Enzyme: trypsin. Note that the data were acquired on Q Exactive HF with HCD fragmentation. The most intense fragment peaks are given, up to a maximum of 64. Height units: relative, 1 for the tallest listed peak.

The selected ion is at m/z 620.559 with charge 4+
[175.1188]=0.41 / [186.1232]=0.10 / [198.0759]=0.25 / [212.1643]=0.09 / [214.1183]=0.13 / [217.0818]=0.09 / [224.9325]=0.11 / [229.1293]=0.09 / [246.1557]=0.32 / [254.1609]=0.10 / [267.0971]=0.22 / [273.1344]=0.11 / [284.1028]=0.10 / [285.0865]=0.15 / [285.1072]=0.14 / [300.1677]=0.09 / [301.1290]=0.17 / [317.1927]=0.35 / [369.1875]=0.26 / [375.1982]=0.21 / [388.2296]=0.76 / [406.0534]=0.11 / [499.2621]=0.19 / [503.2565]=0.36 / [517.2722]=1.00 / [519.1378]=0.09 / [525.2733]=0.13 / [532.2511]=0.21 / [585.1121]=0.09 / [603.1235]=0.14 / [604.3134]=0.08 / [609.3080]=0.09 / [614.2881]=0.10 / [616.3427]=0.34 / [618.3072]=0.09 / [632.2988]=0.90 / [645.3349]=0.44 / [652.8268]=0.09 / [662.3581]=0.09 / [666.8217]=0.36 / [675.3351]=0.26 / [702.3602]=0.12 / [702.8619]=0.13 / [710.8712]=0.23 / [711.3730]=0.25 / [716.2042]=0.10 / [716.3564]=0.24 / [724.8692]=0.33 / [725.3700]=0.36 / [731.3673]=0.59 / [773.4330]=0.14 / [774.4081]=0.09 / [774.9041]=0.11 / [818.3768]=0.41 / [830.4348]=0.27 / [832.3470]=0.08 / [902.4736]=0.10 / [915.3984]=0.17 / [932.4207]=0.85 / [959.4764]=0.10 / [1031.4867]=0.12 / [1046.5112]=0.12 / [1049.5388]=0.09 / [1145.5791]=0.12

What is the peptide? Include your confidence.
RPDYIKEFWNVVNWDEAAAR (prob. 99%)

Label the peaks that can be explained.
y1 at 175.1188, internal NV-CO at 186.1232, internal NV at 214.1183, y2-NH3 at 229.1293, y2 at 246.1557, b2 at 254.1609, internal WN-CO at 273.1344, y3-NH3 at 300.1677, internal WN at 301.1290, y3 at 317.1927, b3 at 369.1875, y4 at 388.2296, y5-H2O at 499.2621, y5 at 517.2722, b8++ at 525.2733, b4 at 532.2511, b9-H2O++ at 609.3080, y6-H2O at 614.2881, b9++ at 618.3072, y6 at 632.2988, b5 at 645.3349, b10-NH3++ at 666.8217, b10++ at 675.3351, b11-NH3++ at 716.3564, b11++ at 724.8692, b11++ M+1 at 725.3700, b6 at 773.4330, b12++ at 774.4081, b12++ M+1 at 774.9041, y7 at 818.3768, b7 at 902.4736, y8-NH3 at 915.3984, y8 at 932.4207, y9 at 1031.4867, b8 at 1049.5388

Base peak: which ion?
Identity of m/z 517.2722: y5 - the last 5 residues (EAAAR), charge 1+.

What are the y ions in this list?
y1, y2, y3, y4, y5, y6, y7, y8 and y9.